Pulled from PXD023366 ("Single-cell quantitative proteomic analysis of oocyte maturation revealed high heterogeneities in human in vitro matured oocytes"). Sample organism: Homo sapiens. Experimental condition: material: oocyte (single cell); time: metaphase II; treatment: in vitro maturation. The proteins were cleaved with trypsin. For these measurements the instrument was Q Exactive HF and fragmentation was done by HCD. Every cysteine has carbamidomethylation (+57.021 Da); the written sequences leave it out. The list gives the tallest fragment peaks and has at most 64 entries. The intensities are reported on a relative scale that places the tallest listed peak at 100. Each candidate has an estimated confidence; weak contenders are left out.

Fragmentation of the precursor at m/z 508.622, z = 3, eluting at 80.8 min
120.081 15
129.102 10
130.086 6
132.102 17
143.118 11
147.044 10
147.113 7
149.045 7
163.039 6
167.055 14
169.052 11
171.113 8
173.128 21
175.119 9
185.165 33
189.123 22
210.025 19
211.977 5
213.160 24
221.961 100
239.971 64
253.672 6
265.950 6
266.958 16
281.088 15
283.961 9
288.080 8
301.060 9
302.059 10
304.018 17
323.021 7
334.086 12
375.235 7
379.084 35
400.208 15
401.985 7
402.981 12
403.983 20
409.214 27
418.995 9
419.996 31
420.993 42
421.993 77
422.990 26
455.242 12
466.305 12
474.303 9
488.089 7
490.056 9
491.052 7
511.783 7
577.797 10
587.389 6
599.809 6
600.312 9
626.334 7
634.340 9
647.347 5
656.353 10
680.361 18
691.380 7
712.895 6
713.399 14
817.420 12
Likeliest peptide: VLLPESFLIVTVR with a calcium ion in place of two protons (+37.947 Da) (unlocalised) [40%]; else anything else [60%]
Identified fragments:
120.081 15 imm(F)
129.102 10 none
130.086 6 none
132.102 17 none
143.118 11 none
147.044 10 none
147.113 7 none
149.045 7 none
163.039 6 none
167.055 14 none
169.052 11 none
171.113 8 none
173.128 21 none
175.119 9 y1
185.165 33 a2
189.123 22 none
210.025 19 none
211.977 5 none
213.160 24 b2
221.961 100 none
239.971 64 none
253.672 6 none
265.950 6 none
266.958 16 none
281.088 15 none
283.961 9 none
288.080 8 none
301.060 9 none
302.059 10 none
304.018 17 none
323.021 7 none
334.086 12 none
375.235 7 y3
379.084 35 none
400.208 15 y10^3
401.985 7 none
402.981 12 none
403.983 20 none
409.214 27 none
418.995 9 none
419.996 31 none
420.993 42 none
421.993 77 none
422.990 26 none
455.242 12 none
466.305 12 none
474.303 9 y4
488.089 7 none
490.056 9 none
491.052 7 none
511.783 7 none
577.797 10 none
587.389 6 y5
599.809 6 y10^2
600.312 9 none
626.334 7 none
634.340 9 none
647.347 5 y11-18^2
656.353 10 y11^2
680.361 18 none
691.380 7 none
712.895 6 y12^2
713.399 14 none
817.420 12 none